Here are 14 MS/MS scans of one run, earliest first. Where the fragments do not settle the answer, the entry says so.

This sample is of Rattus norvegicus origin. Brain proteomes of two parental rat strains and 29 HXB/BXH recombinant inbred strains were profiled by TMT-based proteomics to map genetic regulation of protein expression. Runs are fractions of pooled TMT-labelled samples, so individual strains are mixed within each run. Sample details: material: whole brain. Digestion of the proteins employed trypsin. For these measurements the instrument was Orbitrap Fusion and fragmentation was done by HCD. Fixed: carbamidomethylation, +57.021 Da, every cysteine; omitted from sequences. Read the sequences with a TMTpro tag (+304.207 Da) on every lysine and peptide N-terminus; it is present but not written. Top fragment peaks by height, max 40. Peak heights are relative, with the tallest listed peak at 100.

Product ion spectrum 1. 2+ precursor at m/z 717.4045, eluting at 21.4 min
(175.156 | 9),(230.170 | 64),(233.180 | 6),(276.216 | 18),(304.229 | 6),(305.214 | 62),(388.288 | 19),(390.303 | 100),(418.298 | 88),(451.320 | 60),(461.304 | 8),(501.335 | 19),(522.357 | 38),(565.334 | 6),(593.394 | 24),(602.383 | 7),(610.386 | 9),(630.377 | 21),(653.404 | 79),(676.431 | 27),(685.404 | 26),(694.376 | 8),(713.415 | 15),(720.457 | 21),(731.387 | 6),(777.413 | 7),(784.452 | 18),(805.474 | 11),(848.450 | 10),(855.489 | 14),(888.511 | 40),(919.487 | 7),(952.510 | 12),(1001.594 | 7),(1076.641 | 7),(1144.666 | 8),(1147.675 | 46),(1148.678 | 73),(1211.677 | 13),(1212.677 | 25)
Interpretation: IM(ox)EM(ox)AAK (99%)
Error: +2.1 ppm
From protein: 4-trimethylaminobutyraldehyde dehydrogenase (Aldh9a1, Q9JLJ3)
Peak identities: 305.214 [intact tag], 390.303 [a1], 418.298 [b1], 451.320 [y1], 501.335 [b2-CH4SO], 522.357 [y2], 565.334 [b2], 593.394 [y3], 630.377 [b3-CH4SO], 676.431 [y4-CH4SO], 685.404 [p-CH4SO++], 694.376 [b3], 777.413 [b4-CH4SO], 805.474 [y5-CH4SO], 848.450 [b5-CH4SO], 919.487 [b6-CH4SO], 952.510 [y6-CH4SO]

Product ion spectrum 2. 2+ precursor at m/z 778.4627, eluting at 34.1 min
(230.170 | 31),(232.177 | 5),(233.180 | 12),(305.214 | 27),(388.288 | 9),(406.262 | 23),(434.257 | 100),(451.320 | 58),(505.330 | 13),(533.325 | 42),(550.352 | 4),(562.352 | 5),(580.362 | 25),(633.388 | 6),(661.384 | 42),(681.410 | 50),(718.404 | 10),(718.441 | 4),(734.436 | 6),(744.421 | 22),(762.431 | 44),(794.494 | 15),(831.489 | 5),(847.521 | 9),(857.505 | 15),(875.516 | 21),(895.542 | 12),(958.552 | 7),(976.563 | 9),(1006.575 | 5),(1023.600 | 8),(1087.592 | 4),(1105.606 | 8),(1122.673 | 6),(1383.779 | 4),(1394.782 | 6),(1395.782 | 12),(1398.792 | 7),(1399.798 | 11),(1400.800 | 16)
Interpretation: EVQTITEK (99%)
Error: -0.4 ppm
From protein: Vacuolar protein sorting 13 homolog C (Vps13c, A0A8I5ZMR7)
Peak identities: 305.214 [intact tag], 406.262 [a1], 434.257 [b1], 451.320 [y1], 505.330 [a2], 533.325 [b2], 562.352 [y2-H2O], 580.362 [y2], 633.388 [a3], 661.384 [b3], 681.410 [y3], 734.436 [a4], 744.421 [b4-H2O], 762.431 [b4], 794.494 [y4], 847.521 [a5], 857.505 [b5-H2O], 875.516 [b5], 895.542 [y5], 958.552 [b6-H2O], 976.563 [b6], 1006.575 [y6-NH3], 1023.600 [y6], 1087.592 [b7-H2O], 1105.606 [b7], 1122.673 [y7]

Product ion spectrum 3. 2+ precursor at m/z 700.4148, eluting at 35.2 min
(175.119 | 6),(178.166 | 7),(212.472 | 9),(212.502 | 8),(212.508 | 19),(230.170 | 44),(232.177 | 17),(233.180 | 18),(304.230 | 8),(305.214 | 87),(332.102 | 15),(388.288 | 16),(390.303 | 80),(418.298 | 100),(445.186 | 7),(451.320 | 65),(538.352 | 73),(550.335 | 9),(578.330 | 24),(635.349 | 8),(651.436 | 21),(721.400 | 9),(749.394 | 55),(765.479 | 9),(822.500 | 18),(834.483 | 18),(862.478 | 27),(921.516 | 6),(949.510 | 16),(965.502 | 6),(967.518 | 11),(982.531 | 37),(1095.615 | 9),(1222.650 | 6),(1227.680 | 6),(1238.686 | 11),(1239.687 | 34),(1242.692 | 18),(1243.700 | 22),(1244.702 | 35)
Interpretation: ICGNLSK (99%)
Error: +0.0 ppm
From protein: Vitamin D-binding protein (Gc, P04276)
Peak identities: 305.214 [intact tag], 332.102 [CGN internal], 390.303 [a1], 418.298 [b1], 445.186 [CGNL internal], 451.320 [y1], 538.352 [y2], 550.335 [a2], 578.330 [b2], 635.349 [b3], 651.436 [y3], 721.400 [a4], 749.394 [b4], 765.479 [y4], 822.500 [y5], 834.483 [a5], 862.478 [b5], 921.516 [a6], 949.510 [b6], 965.502 [y6-NH3], 982.531 [y6]

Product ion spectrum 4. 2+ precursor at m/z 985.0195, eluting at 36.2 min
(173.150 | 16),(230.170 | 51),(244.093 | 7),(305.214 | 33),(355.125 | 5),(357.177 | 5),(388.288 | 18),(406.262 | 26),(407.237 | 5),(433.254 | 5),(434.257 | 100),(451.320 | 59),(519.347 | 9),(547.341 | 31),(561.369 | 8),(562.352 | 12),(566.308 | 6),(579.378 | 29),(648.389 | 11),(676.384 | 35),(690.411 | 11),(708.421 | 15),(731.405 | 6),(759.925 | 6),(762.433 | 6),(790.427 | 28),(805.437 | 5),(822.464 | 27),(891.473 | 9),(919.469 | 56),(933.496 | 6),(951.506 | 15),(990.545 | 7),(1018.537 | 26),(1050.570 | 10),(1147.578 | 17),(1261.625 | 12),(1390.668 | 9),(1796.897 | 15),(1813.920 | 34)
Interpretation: ELENEVENEQK (99%)
Error: -2.7 ppm
Peak identities: 244.093 [EN internal], 305.214 [intact tag], 357.177 [LEN internal], 406.262 [a1], 434.257 [b1], 451.320 [y1], 519.347 [a2], 547.341 [b2], 561.369 [y2-H2O], 562.352 [y2-NH3], 579.378 [y2], 648.389 [a3], 676.384 [b3], 690.411 [y3-H2O], 708.421 [y3], 762.433 [a4], 790.427 [b4], 805.437 [y4-NH3], 822.464 [y4], 891.473 [a5], 919.469 [b5], 933.496 [y5-H2O], 951.506 [y5], 990.545 [a6], 1018.537 [b6], 1050.570 [y6], 1147.578 [b7], 1261.625 [b8], 1390.668 [b9]

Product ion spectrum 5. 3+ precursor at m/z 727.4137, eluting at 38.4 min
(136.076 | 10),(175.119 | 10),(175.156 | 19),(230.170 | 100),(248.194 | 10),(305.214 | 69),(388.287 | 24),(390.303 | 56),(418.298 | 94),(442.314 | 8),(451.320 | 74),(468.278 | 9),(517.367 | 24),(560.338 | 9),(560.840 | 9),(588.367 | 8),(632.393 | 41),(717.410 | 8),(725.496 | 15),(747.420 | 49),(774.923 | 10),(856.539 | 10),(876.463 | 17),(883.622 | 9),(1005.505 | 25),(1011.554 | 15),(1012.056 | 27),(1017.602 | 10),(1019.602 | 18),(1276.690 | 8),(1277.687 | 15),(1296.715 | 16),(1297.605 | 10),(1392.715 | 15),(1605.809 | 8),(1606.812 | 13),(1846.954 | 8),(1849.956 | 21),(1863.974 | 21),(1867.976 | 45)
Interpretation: IVDDEEYEKK (99%)
Error: -0.1 ppm
From protein: Sodium/calcium exchanger 2 (Slc8a2, P48768)
Peak identities: 136.076 [imm(Y)], 305.214 [intact tag], 390.303 [a1], 418.298 [b1], 442.314 [y2++], 451.320 [y1], 517.367 [b2], 588.367 [y4++], 632.393 [b3], 717.410 [y6++], 747.420 [b4], 774.923 [y7++], 876.463 [b5], 883.622 [y2], 1005.505 [b6], 1297.605 [b8]

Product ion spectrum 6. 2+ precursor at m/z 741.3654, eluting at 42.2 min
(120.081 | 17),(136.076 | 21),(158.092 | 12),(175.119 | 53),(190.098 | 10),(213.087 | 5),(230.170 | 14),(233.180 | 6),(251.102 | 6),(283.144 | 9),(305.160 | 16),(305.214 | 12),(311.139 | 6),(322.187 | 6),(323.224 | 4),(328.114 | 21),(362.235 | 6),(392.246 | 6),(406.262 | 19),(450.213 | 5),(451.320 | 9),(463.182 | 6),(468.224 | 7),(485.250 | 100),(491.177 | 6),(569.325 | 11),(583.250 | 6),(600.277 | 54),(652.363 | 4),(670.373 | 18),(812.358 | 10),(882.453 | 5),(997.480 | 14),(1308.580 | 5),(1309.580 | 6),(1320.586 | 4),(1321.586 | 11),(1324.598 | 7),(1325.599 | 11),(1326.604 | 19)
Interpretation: TYTPDDYFR (99%)
Error: +0.2 ppm
From protein: Synaptotagmin-17 (Syt17, Q62807)
Peak identities: 120.081 [imm(F)], 136.076 [imm(Y)], 158.092 [y1-NH3], 175.119 [y1], 213.087 [PD internal], 283.144 [YF-CO internal], 305.160 [y2-NH3], 305.214 [intact tag], 311.139 [YF internal], 322.187 [y2], 328.114 [PDD internal], 406.262 [b1], 468.224 [y3-NH3], 485.250 [y3], 491.177 [PDDY internal], 569.325 [b2], 583.250 [y4-NH3], 600.277 [y4], 652.363 [b3-H2O], 670.373 [b3], 812.358 [y6], 882.453 [b5], 997.480 [b6]

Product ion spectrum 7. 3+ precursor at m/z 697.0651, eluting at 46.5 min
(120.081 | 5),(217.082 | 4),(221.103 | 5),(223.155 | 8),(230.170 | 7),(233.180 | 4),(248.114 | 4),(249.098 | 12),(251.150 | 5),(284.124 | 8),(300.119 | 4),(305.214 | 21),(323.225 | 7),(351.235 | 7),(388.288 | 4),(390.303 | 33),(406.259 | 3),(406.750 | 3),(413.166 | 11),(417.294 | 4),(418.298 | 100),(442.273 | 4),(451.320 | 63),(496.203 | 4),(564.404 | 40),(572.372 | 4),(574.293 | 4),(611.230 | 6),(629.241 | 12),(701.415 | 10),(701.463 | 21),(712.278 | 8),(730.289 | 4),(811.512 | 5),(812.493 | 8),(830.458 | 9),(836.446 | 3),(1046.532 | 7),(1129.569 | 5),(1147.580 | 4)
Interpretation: IPGEETDTIQHIK (99%)
Error: +1.1 ppm
From protein: Carnitine O-palmitoyltransferase 1, liver isoform (Cpt1a, P32198)
Peak identities: 217.082 [TD internal], 223.155 [HI-CO internal], 251.150 [HI internal], 284.124 [PGE internal], 305.214 [intact tag], 351.235 [y3++], 390.303 [a1], 406.750 [y4-NH3++], 413.166 [PGEE internal], 418.298 [b1], 451.320 [y1], 564.404 [y2], 572.372 [b3], 629.241 [PGEETD internal], 701.415 [b4], 701.463 [y3], 811.512 [y4-H2O], 812.493 [y4-NH3], 830.458 [b5], 836.446 [y12++], 1046.532 [b7], 1129.569 [b8-H2O], 1147.580 [b8]

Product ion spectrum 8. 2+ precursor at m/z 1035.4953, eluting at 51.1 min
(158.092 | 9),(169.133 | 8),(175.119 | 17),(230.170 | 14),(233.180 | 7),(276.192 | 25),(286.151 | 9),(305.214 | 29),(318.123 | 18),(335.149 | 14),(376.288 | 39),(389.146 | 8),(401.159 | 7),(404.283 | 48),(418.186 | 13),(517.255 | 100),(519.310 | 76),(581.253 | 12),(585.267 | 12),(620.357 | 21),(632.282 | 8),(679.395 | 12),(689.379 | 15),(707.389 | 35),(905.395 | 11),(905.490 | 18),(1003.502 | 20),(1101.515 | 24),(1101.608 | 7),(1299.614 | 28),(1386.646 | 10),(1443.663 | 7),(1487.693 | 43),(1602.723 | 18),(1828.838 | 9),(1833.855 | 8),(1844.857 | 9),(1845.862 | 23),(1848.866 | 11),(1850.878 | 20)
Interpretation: VDTSPTPVSWDVM(ox)CR (90%)
Error: -5.9 ppm
Peak identities: 158.092 [y1-NH3], 175.119 [y1], 305.214 [intact tag], 318.123 [y2-NH3], 335.149 [y2], 376.288 [a1], 389.146 [SWD internal], 404.283 [b1], 418.186 [y3-CH4SO], 517.255 [y4-CH4SO], 519.310 [b2], 581.253 [y4], 585.267 [PVSWD internal], 620.357 [b3], 632.282 [y5-CH4SO], 679.395 [a4], 689.379 [b4-H2O], 707.389 [b4], 905.395 [y7-CH4SO], 905.490 [b6], 1003.502 [p-CH4SO++], 1101.515 [y9-CH4SO], 1101.608 [b8], 1299.614 [y11-CH4SO], 1386.646 [y12-CH4SO], 1487.693 [y13-CH4SO], 1602.723 [y14-CH4SO]

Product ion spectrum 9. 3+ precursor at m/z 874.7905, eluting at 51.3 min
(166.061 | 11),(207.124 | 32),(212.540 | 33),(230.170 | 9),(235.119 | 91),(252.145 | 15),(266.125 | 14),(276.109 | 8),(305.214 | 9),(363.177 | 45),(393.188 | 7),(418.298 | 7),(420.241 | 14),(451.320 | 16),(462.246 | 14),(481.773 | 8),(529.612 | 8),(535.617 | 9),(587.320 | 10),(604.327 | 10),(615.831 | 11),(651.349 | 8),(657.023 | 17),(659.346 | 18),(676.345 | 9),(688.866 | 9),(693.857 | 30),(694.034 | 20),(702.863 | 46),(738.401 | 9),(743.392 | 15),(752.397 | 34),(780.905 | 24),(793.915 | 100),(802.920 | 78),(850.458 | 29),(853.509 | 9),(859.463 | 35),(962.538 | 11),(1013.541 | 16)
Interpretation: DRPAAFPNGSSVTLPHQVVDNP (90%)
Error: -1.0 ppm
From protein: Adenylate cyclase type 3 (Adcy3, P21932)
Peak identities: 207.124 [PH-CO internal], 235.119 [PH internal], 266.125 [HQ internal], 305.214 [intact tag], 363.177 [PHQ internal], 420.241 [b1], 462.246 [PHQV internal], 481.773 [b6++], 587.320 [b8++], 615.831 [b9++], 659.346 [b10++], 676.345 [PHQVVD internal], 693.857 [b11-H2O++], 702.863 [b11++], 743.392 [b12-H2O++], 752.397 [b12++], 793.915 [b13-H2O++], 802.920 [b13++], 850.458 [b14-H2O++], 859.463 [b14++], 962.538 [b6]

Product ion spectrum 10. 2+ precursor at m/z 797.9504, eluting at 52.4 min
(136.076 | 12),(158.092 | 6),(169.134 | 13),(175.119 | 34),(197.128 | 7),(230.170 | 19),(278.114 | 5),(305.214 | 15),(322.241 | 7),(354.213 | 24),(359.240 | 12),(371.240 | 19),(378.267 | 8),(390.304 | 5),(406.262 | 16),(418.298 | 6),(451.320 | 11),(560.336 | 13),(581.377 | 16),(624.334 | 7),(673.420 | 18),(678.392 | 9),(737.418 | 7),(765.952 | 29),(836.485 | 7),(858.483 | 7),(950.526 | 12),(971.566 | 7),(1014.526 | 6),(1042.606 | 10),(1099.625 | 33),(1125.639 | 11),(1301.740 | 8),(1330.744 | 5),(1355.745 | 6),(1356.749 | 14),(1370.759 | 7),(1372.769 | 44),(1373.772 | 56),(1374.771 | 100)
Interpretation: TM(ox)ALYNPIPVR (99%)
Error: -0.7 ppm
Peak identities: 136.076 [imm(Y)], 158.092 [y1-NH3], 175.119 [y1], 305.214 [intact tag], 354.213 [y3-NH3], 371.240 [y3], 378.267 [a1], 406.262 [b1], 560.336 [b3-CH4SO], 581.377 [y5], 624.334 [b3], 673.420 [b4-CH4SO], 678.392 [y6-NH3], 737.418 [b4], 765.952 [p-CH4SO++], 836.485 [b5-CH4SO], 858.483 [y7], 950.526 [b6-CH4SO], 971.566 [y8], 1014.526 [b6], 1042.606 [y9], 1125.639 [y10-CH4SO]

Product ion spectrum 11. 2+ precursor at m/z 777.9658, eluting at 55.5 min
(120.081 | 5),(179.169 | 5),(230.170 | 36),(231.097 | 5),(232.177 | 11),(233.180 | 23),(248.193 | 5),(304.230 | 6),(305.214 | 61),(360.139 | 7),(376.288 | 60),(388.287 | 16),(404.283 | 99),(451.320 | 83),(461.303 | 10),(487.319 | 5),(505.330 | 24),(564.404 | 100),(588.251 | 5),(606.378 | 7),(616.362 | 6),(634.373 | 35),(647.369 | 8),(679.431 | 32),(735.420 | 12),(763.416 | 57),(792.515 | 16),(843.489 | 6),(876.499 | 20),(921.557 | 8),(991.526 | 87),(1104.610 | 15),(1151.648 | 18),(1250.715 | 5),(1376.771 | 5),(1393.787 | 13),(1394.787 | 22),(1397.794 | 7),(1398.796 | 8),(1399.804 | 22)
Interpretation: VTEELDLK (99%)
Error: +0.6 ppm
Peak identities: 231.097 [TE internal], 305.214 [intact tag], 360.139 [TEE internal], 376.288 [a1], 404.283 [b1], 451.320 [y1], 487.319 [b2-H2O], 505.330 [b2], 564.404 [y2], 606.378 [a3], 616.362 [b3-H2O], 634.373 [b3], 679.431 [y3], 735.420 [a4], 763.416 [b4], 792.515 [y4], 876.499 [b5], 921.557 [y5], 991.526 [b6], 1104.610 [b7], 1151.648 [y7]

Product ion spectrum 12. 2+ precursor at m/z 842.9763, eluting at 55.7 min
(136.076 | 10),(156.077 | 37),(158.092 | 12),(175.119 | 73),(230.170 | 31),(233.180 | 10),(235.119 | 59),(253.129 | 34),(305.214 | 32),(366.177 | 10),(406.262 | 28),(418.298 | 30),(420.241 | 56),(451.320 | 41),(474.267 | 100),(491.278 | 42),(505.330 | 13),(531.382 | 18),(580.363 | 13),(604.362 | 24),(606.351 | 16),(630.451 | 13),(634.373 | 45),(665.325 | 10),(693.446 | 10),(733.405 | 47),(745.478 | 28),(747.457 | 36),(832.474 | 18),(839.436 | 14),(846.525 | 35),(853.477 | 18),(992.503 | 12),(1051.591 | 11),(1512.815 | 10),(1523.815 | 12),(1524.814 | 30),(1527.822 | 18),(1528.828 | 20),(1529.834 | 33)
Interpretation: DAIEVCLEK (90%)
Error: +1.1 ppm
Peak identities: 305.214 [intact tag], 420.241 [b1], 451.320 [y1], 491.278 [b2], 580.363 [y2], 604.362 [b3], 693.446 [y3], 733.405 [b4], 832.474 [b5], 853.477 [y4], 992.503 [b6]
Likely interfering peptide: TVEIVHIDIADR/2 at m/z 842.98, with 175.119 [y1], 474.267 [y4], 505.330 [b2], 634.373 [b3], 747.457 [b4], 839.436 [y7], 846.525 [b5], 1051.591 [y9]

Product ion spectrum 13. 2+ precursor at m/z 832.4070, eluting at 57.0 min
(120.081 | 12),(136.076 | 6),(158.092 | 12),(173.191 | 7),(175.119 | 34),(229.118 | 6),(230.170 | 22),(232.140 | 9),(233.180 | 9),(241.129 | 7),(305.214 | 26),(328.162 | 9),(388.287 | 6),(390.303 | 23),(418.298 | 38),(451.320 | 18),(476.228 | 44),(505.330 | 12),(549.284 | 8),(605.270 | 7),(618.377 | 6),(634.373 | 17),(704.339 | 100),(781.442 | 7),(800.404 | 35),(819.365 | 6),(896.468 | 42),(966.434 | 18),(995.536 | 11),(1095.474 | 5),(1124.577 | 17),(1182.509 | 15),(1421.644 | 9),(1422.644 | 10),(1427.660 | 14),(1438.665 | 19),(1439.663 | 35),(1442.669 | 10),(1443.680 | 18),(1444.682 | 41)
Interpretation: LSEFDVEM(ox)SMR (65%); alternatively LSEFDVEMSM(ox)R (35%)
Localization is not certain.
From protein: Thimet oligopeptidase (Thop1, P24155)
Peak identities for the first candidate: 120.081 [imm(F)], 158.092 [y1-NH3], 175.119 [y1], 305.214 [intact tag], 390.303 [a1], 418.298 [b1], 476.228 [y4-CH4SO], 505.330 [b2], 605.270 [y5-CH4SO], 634.373 [b3], 704.339 [y6-CH4SO], 781.442 [b4], 800.404 [p-CH4SO++], 819.365 [y7-CH4SO], 896.468 [b5], 966.434 [y8-CH4SO], 995.536 [b6], 1095.474 [y9-CH4SO], 1124.577 [b7], 1182.509 [y10-CH4SO]

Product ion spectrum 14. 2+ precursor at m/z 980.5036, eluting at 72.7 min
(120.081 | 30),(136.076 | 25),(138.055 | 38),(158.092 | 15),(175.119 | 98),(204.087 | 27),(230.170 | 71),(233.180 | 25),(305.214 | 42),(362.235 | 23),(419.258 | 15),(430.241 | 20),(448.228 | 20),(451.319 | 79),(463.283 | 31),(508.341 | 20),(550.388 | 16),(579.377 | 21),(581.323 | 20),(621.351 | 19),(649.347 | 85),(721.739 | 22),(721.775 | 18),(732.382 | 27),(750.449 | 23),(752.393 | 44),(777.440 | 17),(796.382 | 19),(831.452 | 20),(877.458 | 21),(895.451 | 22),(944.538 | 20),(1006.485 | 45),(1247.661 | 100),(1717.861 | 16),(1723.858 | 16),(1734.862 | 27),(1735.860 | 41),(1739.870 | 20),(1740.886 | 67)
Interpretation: GTADM(ox)VLAELYVSDR (99%)
Error: -0.9 ppm
From protein: Asparagine--tRNA ligase, cytoplasmic (Nars1, F1LPV0)
Peak identities: 136.076 [imm(Y)], 158.092 [y1-NH3], 175.119 [y1], 305.214 [intact tag], 362.235 [b1], 463.283 [b2], 621.351 [a4], 649.347 [b4], 732.382 [b5-CH4SO], 752.393 [y6], 796.382 [b5], 831.452 [b6-CH4SO], 895.451 [b6], 944.538 [b7-CH4SO], 1247.661 [y11-CH4SO]